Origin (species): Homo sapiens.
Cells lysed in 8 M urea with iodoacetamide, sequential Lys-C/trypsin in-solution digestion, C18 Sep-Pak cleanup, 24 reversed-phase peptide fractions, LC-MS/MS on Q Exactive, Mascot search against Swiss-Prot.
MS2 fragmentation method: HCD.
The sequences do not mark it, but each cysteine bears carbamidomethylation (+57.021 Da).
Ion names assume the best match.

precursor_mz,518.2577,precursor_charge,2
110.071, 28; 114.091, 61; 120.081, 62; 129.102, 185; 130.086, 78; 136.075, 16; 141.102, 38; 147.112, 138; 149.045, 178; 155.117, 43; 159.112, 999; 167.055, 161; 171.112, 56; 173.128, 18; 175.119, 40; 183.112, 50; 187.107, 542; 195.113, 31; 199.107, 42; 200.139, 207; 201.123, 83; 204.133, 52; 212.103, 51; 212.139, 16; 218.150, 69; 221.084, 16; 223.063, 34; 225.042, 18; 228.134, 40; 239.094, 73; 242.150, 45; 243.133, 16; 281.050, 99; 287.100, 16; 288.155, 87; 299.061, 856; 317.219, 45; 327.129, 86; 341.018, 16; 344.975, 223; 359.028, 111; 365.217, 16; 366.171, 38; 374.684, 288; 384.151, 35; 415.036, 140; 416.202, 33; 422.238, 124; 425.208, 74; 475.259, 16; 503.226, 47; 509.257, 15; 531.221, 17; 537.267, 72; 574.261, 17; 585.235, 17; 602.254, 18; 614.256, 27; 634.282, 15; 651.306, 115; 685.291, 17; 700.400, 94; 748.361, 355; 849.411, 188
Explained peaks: 159.112 [a(2)] | 187.107 [b(2)] | 748.361 [y(7)] | 374.684 [y(7)++] | 200.139 [y(2)-H2O] | 849.411 [y(8)] | 129.102 [y(1)-H2O] | 147.112 [y(1)] | 422.238 [y(4)] | 651.306 [y(6)] | 288.155 [b(3)] | 327.129 [internal PND] | 201.123 [y(2)-NH3] | 130.086 [y(1)-NH3] | 425.208 [y(8)++] | 537.267 [y(5)] | 218.150 [y(2)] | 120.081 [imm. F] | 171.112 [internal TP-CO] | 212.103 [internal PN] | 199.107 [internal TP] | 366.171 [y(7)-NH3++] | 384.151 [internal PNDG] | 416.202 [y(8)-H2O++] | 602.254 [internal PNDGFA] | 531.221 [internal PNDGF] | 287.100 [internal NDG] | 365.217 [y(3)] | 509.257 [p-H2O++] | 634.282 [y(6)-NH3]
Sequences that fit:
  SVTPNDGFAK: very high, 99%
Elemental formula: C45H70N12O16
Theoretical neutral mass: 1034.5033 Da
Mass error: -2.3 ppm
Share of listed intensity explained: 60%
From protein: Aspartyl/asparaginyl beta-hydroxylase (ASPH, Q12797)
Organism: Homo sapiens
Precursor neutral mass: 1034.501 Da
Residues the ladder does not order: S1-V2